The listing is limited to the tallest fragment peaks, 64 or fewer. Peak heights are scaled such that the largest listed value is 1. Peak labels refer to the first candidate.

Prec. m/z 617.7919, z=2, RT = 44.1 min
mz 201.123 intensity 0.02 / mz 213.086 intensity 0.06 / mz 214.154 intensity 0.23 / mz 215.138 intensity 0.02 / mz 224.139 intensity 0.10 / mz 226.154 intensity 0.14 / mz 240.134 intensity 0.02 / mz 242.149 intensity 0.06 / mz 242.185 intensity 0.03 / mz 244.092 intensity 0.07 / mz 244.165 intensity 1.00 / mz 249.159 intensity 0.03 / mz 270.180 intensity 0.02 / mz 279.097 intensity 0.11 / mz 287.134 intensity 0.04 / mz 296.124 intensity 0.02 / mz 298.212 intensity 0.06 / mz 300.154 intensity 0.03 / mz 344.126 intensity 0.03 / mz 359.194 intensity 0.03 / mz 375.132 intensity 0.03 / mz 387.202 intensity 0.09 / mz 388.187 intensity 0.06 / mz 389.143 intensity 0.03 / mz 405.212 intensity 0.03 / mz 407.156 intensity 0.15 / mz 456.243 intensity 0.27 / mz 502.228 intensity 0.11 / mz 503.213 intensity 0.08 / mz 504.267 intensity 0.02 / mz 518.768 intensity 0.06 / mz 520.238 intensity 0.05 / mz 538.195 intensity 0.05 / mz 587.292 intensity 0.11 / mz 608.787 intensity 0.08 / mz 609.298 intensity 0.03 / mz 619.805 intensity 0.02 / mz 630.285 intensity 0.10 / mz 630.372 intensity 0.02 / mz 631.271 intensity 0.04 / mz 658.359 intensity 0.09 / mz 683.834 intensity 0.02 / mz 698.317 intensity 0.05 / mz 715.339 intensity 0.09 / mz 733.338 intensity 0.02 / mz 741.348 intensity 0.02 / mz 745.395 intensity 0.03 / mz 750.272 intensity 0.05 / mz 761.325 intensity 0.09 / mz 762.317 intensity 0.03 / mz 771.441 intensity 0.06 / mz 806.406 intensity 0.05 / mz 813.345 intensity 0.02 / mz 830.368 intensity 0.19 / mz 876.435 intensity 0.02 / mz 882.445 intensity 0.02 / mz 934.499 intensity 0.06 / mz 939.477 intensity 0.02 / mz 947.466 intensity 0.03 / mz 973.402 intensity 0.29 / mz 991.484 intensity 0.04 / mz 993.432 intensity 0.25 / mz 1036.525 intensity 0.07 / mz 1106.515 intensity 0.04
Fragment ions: y2 +PK 244.165, y3 +D 359.194, y4 +P 456.243, y6 +QM 715.339, y7 +D 830.368, y8 +Y 993.432, y9 +L 1106.515, b2 +QL 242.149, b3 +Y 405.212, b4 +D 520.238, y2-H2O 226.154, y6-NH3 698.317, y7-NH3 813.345, b2-H2O 224.139, b3-H2O 387.202, b3-NH3 388.187, b4-H2O 502.228, b4-NH3 503.213, b5-H2O 630.285, b5-NH3 631.271, b6-H2O 761.325, b6-NH3 762.317, b8-H2O 973.402, a2 214.154, prec-H2O++ 608.787, int PD 213.086, int DQ 244.092, int YD 279.097, int MPD 344.126, int DQM 375.132, int YDQ 407.156, int YDQM 538.195
Possible sequences:
#1 QLYDQMPDPK: confident
Formula: C54H83N13O18S
Calculated monoisotopic mass: 1233.5700 Da
Mass error: -0.6 ppm
Intensity explained: 77%
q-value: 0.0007
Order not shown by the fragments: Q5-M6, P9-K10

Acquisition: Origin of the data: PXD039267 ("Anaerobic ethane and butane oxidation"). Two anaerobic bioreactor enrichments seeded with wastewater sludge were fed ethane or butane with nitrate to study nitrate-dependent oxidation of short-chain gaseous alkanes by "Ca. Alkanivorans nitratireducens". Metaproteomics was done on biomass taken in Phase 1 (nitrate reduction to nitrite and dinitrogen) and Phase 2 (nitrite reduction to ammonium and dinitrogen) of batch tests for each reactor. Cell pellets washed in PBS, lysed in 5% SDS with DTT, alkylated with iodoacetamide, S-Trap digestion; nanoLC-MS/MS on Q Exactive HF-X; searched against closed MAGs in Proteome Discoverer. Sample details: organism: enrichment culture dominated by Candidatus Alkanivorans nitratireducens; material: enrichment culture cells; treatment: butane and nitrate; time: Phase 2 (nitrite reduction after nitrate depletion); setting: anaerobic bioreactor. Protease: trypsin. Tandem mass spectra were obtained by HCD.